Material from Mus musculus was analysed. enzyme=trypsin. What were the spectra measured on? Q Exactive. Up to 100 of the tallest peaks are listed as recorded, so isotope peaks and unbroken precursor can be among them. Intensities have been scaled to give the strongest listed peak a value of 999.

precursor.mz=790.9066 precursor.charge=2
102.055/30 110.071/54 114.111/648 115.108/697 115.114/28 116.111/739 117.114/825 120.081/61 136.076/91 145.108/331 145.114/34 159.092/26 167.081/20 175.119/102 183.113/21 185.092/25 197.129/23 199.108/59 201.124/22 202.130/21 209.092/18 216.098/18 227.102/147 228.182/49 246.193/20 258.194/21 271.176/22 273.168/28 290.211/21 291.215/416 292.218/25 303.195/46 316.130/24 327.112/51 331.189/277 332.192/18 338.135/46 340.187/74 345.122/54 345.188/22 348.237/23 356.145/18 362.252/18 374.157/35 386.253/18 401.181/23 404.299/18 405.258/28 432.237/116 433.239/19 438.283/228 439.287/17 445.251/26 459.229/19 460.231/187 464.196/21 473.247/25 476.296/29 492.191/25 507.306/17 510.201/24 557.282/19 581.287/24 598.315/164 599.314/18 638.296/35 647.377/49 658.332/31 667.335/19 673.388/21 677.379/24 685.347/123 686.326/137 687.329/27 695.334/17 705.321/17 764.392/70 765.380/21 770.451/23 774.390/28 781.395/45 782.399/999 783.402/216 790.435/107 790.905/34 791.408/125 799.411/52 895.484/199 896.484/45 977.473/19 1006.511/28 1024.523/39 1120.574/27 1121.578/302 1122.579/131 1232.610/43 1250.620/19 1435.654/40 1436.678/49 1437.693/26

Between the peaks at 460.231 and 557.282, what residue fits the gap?
With a residue mass of 97.053, proline (P) matches the gap of 97.051.

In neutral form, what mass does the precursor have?
Applying (m/z − 1.00728) × 2 yields 1579.799 Da.

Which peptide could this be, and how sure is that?
(itraq4)-WEPELPSC(cam)FK(itraq4), 0.99

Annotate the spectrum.
| m/z | ion |
|---|---|
| 102.055 | Imm-E |
| 114.111 | reporter ion |
| 115.108 | reporter ion |
| 115.114 | reporter ion |
| 116.111 | reporter ion |
| 117.114 | reporter ion |
| 120.081 | Imm-F |
| 145.108 | whole tag |
| 159.092 | Imm-W |
| 167.081 | PS-H2O internal |
| 185.092 | PS internal |
| 199.108 | EP-CO internal |
| 209.092 | EP-H2O internal |
| 227.102 | EP internal |
| 291.215 | y1 |
| 292.218 | y1 13C |
| 303.195 | a1 |
| 327.112 | PSC(cam)-H2O internal |
| 331.189 | b1 |
| 332.192 | b1 13C |
| 338.135 | EPE-H2O internal |
| 340.187 | PEL internal |
| 345.122 | PSC(cam) internal |
| 356.145 | EPE internal |
| 432.237 | a2 |
| 433.239 | a2 13C |
| 438.283 | y2 |
| 439.287 | y2 13C |
| 460.231 | b2 |
| 492.191 | PSC(cam)F internal |
| 557.282 | b3 |
| 581.287 | y3-NH3 |
| 598.315 | y3 |
| 599.314 | y3 13C |
| 658.332 | a4 |
| 667.335 | y4-H2O |
| 685.347 | y4 |
| 686.326 | b4 |
| 687.329 | b4 13C |
| 764.392 | y5-H2O |
| 781.395 | b5-H2O |
| 782.399 | y5 |
| 783.402 | y5 13C |
| 790.905 | prec^2 |
| 799.411 | b5 |
| 895.484 | y6 |
| 896.484 | y6 13C |
| 1006.511 | y7-H2O |
| 1024.523 | y7 |
| 1121.578 | y8 |
| 1122.579 | y8 13C |
| 1232.610 | y9-H2O |
| 1250.620 | y9 |

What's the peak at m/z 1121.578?
The peak at m/z 1121.578 is assigned to y8, which represents the last 8 residues (PELPSCFK), charge 1+.

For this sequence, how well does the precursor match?
Theoretical m/z 790.9047; mass error +2.4 ppm.